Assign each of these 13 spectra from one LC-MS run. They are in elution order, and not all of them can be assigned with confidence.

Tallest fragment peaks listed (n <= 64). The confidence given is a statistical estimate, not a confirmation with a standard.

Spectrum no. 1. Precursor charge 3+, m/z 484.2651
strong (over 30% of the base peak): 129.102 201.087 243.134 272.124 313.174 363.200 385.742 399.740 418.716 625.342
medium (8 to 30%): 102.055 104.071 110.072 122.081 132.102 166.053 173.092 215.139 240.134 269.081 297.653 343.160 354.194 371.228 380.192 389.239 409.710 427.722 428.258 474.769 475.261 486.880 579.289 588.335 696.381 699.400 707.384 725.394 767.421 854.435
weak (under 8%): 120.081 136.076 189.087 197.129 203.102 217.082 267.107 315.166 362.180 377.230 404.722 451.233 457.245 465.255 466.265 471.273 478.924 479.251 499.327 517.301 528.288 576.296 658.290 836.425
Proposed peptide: unassigned

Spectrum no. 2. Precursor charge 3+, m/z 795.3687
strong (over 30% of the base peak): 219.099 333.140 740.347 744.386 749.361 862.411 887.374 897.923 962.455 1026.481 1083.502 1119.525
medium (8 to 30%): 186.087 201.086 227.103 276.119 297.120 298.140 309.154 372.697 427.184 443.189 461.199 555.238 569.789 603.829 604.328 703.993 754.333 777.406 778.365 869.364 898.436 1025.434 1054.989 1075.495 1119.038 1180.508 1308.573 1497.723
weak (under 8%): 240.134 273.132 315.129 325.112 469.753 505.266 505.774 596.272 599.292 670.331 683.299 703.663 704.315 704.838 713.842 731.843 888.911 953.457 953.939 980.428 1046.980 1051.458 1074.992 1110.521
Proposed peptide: KETKAADPPAENSSAPEAEQGGAE - 0.99
Fragment ions: {"internal QG": 186.087, "y2-H2O+": 201.086, "y2+": 219.099, "internal PE": 227.103, "b2-H2O+": 240.134, "y3+": 276.119, "internal PAE": 298.140, "y4-H2O+": 315.129, "y4+": 333.140, "b7++": 372.697, "internal PEAE": 427.184, "y5-H2O+": 443.189, "y5+": 461.199, "b9++": 469.753, "b10++": 505.266, "internal PEAEQ": 555.238, "b11++": 569.789, "internal PPAENS": 596.272, "b13++": 670.331, "b14-H2O++": 704.838, "b14++": 713.842, "b15-H2O++": 740.347, "b7+": 744.386, "b15++": 749.361, "b17++": 862.411, "y9-H2O+": 869.364, "y9+": 887.374, "b18-H2O++": 888.911, "b18++": 897.923, "b19-H2O++": 953.457, "b19-NH3++": 953.939, "b19++": 962.455, "b20++": 1026.481, "b21++": 1054.989, "b22-NH3++": 1074.992, "b22-NH3++ iso1": 1075.495, "b22++": 1083.502, "b15+": 1497.723}

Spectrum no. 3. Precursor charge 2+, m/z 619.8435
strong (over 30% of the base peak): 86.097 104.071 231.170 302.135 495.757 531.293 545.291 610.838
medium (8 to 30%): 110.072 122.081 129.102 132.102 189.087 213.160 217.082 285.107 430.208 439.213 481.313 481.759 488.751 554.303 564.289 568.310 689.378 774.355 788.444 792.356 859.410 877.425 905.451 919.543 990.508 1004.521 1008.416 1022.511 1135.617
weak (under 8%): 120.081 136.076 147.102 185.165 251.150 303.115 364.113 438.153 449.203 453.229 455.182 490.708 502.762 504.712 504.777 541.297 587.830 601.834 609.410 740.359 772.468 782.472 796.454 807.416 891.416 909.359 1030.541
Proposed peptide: no peptide assigned

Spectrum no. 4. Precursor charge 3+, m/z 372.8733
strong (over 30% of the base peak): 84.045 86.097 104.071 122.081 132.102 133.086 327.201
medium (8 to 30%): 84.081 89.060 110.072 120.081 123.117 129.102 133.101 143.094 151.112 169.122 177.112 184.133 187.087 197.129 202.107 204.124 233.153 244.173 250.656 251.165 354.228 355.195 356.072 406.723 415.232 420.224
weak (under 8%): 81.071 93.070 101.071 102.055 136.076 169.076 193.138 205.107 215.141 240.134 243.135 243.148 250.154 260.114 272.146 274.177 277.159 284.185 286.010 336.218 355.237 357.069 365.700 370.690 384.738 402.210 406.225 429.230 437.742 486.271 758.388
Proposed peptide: not identified

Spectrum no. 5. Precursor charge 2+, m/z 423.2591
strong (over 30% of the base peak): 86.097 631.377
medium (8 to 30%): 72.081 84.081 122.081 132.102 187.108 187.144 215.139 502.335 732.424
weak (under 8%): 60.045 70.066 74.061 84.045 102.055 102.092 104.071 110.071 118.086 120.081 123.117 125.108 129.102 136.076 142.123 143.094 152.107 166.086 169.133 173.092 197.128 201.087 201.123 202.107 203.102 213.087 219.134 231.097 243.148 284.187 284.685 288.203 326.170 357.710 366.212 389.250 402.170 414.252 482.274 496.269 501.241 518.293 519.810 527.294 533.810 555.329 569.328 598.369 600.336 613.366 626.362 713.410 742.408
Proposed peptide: unidentified

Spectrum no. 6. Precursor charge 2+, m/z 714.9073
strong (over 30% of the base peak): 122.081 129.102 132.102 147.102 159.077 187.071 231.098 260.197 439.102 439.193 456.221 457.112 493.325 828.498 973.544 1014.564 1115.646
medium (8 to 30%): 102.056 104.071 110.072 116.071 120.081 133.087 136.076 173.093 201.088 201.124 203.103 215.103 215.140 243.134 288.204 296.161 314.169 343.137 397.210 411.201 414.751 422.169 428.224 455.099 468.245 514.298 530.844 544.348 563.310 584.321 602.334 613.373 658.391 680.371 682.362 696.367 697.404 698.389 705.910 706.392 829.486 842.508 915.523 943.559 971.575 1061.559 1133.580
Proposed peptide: [Acetyl]-ATVTATTKVPEIR - 0.95
Fragment ions: {"immonium E": 102.056, "b2+": 215.103, "y2+": 288.204, "b3-H2O+": 296.161, "b3+": 314.169, "b4-H2O+": 397.210, "b5-H2O+": 468.245, "y4+": 514.298, "y5+": 613.373, "y12++": 658.391, "p-H2O++": 705.910, "p-NH3++": 706.392, "y7+": 842.508, "b9+": 915.523, "y8+": 943.559, "y10+": 1115.646}

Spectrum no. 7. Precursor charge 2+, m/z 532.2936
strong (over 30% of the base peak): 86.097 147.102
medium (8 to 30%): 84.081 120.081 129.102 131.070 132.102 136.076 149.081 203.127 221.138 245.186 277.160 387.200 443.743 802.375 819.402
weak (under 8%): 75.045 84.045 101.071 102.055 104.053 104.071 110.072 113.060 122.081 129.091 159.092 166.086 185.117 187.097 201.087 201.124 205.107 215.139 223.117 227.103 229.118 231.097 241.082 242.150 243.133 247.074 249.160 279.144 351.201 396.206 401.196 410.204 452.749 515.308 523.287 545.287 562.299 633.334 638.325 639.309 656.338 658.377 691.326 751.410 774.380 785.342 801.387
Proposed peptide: QEKNGVYLL - 0.70
Fragment ions: {"immonium E-H2O": 84.045, "immonium K-NH3": 84.081, "immonium L/I": 86.097, "a1+": 101.071, "immonium E": 102.055, "y1+": 132.102, "immonium Y": 136.076, "b2-NH3+": 241.082, "y2+": 245.186, "b7-H2O++": 401.196, "b7++": 410.204, "p-H2O++": 523.287, "b6-H2O+": 638.325, "b6-NH3+": 639.309, "b6+": 656.338, "b7-H2O+": 801.387, "b7-NH3+": 802.375, "b7+": 819.402}

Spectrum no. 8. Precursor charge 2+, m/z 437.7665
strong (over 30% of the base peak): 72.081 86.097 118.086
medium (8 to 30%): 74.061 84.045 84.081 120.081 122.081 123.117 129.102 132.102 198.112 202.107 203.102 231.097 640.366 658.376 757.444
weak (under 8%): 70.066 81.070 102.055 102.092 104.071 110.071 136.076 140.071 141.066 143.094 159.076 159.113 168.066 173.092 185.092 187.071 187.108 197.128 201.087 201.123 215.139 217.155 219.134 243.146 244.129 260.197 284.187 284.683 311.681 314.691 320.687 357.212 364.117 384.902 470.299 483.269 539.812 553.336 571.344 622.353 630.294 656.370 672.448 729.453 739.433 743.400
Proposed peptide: KDILTSVV - 0.95
Fragment ions: {"immonium V": 72.081, "immonium T": 74.061, "immonium K-NH3": 84.081, "immonium L/I": 86.097, "y1+": 118.086, "internal SV-CO": 159.113, "internal SV": 187.108, "internal LT-H2O": 197.128, "internal LT": 215.139, "y2+": 217.155, "b2+": 244.129, "b6-H2O++": 320.687, "b3+": 357.212, "b4+": 470.299, "b5-H2O+": 553.336, "b5+": 571.344, "b6-H2O+": 640.366, "b6+": 658.376, "a7+": 729.453, "b7-H2O+": 739.433, "b7+": 757.444}

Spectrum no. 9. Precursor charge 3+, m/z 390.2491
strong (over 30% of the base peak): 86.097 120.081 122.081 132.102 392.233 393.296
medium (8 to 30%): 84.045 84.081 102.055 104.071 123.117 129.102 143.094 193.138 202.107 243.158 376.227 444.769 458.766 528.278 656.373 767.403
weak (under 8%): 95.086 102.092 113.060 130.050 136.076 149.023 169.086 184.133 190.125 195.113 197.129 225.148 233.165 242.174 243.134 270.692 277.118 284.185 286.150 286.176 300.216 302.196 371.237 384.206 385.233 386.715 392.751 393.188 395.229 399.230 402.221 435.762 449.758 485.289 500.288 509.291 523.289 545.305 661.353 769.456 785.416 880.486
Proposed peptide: none found

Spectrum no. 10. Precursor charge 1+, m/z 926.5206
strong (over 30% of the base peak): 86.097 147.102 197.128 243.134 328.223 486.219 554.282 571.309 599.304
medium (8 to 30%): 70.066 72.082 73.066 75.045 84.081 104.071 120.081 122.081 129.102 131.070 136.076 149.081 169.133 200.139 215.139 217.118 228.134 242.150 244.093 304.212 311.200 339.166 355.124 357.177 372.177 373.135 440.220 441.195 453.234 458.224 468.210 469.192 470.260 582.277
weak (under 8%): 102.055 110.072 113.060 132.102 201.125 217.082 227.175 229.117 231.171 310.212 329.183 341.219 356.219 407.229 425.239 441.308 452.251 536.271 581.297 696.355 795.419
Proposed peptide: LEENIPVL - 0.95
Fragment ions: {"immonium P": 70.066, "immonium V": 72.082, "immonium L/I": 86.097, "immonium E": 102.055, "y1+": 132.102, "internal PV-CO": 169.133, "internal PV": 197.128, "internal NI-CO": 200.139, "a2+": 215.139, "internal NI": 228.134, "y2+": 231.171, "b2+": 243.134, "internal EN": 244.093, "y3-H2O+": 310.212, "y3+": 328.223, "internal ENI-H2O": 339.166, "internal EEN-H2O": 355.124, "internal ENI": 357.177, "b3+": 372.177, "internal EEN": 373.135, "y4+": 441.308, "a4+": 458.224, "b4-H2O+": 468.210, "b4-NH3+": 469.192, "b4+": 486.219, "a5+": 571.309, "b5-H2O+": 581.297, "b5-NH3+": 582.277, "b5+": 599.304, "b6+": 696.355, "b7+": 795.419}

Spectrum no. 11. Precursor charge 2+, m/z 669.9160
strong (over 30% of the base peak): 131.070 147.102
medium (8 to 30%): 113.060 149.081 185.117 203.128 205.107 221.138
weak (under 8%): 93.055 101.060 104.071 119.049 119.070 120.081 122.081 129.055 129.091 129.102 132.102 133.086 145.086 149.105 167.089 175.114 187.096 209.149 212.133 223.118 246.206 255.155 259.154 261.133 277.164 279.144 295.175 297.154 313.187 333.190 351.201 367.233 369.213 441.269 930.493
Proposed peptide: none found

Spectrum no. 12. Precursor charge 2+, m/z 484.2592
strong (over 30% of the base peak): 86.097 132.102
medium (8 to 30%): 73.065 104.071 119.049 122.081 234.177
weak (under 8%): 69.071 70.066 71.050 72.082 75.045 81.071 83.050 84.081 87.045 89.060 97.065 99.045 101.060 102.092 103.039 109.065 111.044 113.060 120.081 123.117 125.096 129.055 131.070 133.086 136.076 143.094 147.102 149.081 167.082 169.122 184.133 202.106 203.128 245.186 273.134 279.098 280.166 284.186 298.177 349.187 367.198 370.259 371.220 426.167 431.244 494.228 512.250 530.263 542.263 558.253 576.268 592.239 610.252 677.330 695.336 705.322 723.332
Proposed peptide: YDFPSLIL - 0.85
Fragment ions: {"immonium P": 70.066, "immonium L/I": 86.097, "immonium F": 120.081, "y1+": 132.102, "immonium Y": 136.076, "y2+": 245.186, "b2+": 279.098, "internal PSL-H2O": 280.166, "internal PSL": 298.177, "b3+": 426.167, "b5-H2O+": 592.239, "b5+": 610.252, "a6+": 695.336, "b6-H2O+": 705.322, "b6+": 723.332}

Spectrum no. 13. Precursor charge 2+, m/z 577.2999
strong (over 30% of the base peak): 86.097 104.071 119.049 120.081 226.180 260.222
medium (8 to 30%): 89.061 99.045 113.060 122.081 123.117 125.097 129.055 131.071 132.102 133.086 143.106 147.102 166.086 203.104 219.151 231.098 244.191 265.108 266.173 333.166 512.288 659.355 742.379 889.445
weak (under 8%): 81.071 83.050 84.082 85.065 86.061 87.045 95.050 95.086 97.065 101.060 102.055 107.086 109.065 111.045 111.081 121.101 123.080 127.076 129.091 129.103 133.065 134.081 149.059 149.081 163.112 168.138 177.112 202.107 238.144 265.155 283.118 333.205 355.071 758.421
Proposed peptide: TEPPFGIFVF - 0.75
Fragment ions: {"immonium L/I": 86.097, "immonium E": 102.055, "immonium F": 120.081, "y1+": 166.086, "a2+": 203.104, "b2+": 231.098, "y2+": 265.155, "b7+": 742.379, "b8+": 889.445}

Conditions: Sample: Homo sapiens. The sample: strain: HMy2.C1R transfected with HLA-B*40:02; material: B lymphoblastoid cells; extract: HLA class I-bound peptides (W6/32 immunoaffinity, acid elution). Protease digestion: not performed. The measurements used Q Exactive as the mass spectrometer and HCD for fragmentation.